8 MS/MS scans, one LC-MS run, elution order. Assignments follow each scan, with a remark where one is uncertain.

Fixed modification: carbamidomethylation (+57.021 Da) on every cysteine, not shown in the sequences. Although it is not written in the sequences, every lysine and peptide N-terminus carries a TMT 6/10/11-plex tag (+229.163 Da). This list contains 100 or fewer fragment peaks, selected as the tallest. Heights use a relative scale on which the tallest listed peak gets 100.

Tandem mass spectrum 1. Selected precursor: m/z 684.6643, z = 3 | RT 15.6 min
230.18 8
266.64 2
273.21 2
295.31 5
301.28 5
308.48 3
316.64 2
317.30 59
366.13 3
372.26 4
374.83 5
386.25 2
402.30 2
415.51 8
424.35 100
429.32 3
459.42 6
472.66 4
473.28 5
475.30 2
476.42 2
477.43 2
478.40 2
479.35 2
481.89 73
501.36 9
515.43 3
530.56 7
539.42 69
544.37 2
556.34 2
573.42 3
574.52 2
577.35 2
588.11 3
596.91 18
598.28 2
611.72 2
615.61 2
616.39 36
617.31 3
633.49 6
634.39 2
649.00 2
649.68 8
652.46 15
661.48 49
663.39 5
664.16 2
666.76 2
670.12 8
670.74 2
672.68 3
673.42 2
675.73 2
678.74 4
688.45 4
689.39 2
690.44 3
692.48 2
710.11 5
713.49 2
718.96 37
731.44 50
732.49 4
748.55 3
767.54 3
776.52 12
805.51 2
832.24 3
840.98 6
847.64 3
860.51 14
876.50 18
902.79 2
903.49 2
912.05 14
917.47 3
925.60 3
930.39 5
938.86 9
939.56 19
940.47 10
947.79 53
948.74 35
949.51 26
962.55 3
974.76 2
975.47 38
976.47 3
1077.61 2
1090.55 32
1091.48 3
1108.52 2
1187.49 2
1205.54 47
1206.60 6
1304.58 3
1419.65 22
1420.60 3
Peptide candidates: no confident match

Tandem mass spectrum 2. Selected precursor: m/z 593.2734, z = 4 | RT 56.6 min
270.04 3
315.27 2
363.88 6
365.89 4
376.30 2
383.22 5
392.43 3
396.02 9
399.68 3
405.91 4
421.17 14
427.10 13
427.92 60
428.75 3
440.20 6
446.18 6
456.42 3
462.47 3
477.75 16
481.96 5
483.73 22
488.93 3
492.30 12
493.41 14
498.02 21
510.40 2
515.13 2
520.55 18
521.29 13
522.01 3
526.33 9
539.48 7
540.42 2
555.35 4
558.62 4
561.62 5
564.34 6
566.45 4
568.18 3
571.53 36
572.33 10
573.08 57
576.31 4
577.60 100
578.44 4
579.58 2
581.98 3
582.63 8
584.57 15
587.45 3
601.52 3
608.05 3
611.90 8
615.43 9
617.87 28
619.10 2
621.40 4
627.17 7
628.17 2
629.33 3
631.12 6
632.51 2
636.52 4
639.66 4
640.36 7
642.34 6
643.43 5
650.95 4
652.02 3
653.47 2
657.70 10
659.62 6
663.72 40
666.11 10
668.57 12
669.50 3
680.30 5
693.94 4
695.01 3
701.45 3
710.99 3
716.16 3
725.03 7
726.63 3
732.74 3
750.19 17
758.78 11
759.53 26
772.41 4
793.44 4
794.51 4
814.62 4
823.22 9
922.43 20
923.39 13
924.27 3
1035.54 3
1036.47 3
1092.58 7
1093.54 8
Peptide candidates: no confident match

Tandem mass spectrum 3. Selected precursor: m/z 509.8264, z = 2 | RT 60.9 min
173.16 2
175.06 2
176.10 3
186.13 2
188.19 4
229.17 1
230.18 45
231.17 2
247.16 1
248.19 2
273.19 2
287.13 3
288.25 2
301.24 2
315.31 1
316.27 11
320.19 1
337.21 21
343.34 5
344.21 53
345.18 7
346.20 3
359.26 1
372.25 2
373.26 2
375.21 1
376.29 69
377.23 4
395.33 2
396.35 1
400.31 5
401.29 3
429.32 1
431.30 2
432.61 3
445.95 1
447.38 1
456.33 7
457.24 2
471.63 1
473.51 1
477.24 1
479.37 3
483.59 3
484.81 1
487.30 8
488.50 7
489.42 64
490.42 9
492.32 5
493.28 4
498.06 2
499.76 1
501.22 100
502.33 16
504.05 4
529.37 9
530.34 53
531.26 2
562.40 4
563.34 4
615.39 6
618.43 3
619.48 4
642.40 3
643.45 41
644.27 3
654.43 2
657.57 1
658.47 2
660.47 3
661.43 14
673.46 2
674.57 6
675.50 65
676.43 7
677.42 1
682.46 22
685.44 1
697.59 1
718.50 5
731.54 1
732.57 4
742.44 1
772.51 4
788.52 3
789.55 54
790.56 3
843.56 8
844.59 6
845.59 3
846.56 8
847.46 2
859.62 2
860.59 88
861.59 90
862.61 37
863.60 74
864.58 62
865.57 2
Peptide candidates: {"LTSSILR": 0.40}
Ions assigned:
b1 343.34
parent-H2O++ 501.22
b4 618.43

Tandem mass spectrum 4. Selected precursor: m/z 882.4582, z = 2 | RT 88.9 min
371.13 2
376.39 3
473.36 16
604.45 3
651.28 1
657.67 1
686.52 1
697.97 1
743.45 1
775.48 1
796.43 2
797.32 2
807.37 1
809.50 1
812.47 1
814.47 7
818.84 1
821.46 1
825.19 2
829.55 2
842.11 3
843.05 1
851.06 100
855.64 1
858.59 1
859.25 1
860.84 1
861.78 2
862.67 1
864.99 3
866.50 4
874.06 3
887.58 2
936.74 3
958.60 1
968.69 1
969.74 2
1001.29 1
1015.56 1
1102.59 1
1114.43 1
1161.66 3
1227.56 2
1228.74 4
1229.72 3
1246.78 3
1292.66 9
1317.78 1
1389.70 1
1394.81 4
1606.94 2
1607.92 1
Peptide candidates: no confident match

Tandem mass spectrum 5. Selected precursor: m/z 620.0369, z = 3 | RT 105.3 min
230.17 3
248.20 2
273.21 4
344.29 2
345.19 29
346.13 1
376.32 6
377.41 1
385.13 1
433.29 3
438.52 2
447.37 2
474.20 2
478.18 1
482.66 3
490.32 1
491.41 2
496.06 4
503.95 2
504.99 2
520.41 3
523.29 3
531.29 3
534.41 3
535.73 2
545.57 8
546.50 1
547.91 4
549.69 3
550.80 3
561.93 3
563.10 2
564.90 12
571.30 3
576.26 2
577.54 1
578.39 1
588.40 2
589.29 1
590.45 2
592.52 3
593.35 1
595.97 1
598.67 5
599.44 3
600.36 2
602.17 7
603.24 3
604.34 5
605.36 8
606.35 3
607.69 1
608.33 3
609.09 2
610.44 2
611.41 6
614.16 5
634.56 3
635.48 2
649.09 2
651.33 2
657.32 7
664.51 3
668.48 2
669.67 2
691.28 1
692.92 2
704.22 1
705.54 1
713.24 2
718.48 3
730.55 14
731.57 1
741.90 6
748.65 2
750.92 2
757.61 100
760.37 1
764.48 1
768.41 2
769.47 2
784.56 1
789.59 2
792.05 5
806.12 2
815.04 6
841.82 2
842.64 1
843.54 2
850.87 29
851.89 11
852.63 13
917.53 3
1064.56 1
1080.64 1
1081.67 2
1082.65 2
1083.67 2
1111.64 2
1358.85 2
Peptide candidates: unidentified

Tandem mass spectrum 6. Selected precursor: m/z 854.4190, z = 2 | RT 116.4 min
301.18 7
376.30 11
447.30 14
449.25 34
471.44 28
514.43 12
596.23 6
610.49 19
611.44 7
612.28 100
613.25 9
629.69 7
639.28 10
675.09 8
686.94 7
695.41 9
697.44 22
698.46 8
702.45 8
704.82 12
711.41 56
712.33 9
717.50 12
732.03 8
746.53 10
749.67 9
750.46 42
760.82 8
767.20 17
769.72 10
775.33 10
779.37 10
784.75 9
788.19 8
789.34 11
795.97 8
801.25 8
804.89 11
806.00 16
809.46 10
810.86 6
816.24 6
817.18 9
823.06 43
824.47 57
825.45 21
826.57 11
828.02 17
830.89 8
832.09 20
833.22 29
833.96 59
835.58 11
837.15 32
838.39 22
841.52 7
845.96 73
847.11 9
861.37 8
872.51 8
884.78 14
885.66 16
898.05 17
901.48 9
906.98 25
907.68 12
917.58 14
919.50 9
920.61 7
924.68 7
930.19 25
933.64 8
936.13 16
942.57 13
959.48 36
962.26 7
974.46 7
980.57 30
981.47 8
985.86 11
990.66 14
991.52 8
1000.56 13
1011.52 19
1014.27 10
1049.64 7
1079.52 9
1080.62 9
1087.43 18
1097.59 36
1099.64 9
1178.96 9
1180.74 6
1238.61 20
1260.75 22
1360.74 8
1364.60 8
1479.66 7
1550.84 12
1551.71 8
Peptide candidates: unknown

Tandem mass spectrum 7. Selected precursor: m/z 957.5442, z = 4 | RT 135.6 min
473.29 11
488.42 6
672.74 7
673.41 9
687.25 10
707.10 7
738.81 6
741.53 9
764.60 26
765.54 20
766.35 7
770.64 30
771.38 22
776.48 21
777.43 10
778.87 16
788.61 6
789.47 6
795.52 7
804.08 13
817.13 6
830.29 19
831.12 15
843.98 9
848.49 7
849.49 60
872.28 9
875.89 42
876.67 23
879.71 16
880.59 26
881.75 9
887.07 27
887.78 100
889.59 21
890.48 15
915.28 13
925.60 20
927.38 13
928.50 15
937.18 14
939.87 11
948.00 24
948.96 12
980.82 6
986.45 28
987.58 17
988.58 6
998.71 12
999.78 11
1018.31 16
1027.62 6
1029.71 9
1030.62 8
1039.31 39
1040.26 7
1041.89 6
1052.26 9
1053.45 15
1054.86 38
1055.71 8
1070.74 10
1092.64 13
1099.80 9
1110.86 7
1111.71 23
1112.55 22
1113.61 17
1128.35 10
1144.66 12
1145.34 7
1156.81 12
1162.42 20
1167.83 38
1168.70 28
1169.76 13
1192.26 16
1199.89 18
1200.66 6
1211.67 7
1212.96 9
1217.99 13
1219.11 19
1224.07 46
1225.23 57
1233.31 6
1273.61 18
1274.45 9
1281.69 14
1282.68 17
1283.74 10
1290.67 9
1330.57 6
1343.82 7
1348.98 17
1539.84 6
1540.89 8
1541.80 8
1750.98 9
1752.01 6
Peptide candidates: not identified

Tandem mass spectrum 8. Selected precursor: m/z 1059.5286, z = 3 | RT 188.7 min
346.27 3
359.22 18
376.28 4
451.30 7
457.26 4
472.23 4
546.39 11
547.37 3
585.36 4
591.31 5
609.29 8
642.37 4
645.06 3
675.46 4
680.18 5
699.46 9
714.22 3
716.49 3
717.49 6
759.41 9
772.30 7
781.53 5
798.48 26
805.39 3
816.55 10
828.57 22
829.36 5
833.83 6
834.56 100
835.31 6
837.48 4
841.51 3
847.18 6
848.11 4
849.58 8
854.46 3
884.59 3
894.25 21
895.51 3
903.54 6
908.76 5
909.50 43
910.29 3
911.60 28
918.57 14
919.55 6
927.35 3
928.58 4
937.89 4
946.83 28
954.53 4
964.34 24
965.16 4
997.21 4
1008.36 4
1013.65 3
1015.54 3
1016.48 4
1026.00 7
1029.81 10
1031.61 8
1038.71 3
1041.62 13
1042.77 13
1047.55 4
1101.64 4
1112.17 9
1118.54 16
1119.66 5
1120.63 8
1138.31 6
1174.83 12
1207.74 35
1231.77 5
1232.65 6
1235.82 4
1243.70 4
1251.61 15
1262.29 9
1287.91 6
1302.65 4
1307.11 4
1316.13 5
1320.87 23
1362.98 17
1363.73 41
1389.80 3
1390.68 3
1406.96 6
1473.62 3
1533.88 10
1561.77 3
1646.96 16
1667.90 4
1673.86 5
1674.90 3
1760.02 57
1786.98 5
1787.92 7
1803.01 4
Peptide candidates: unidentified

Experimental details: Species sampled: Homo sapiens. The sample: run type: fraction series; strain: Jurkat; material: cells; health: T-cell acute lymphoblastic leukemia cell line; time: 4 hours; tmt channels: vehicle (DMSO) x3, ALV1 1 µM, ALV2 1 µM; fraction: 15. The peptides come from proteins digested with trypsin. Acquired on Orbitrap Fusion Lumos with CID. Fragments were measured at unit resolution, so match them within 0.5 m/z.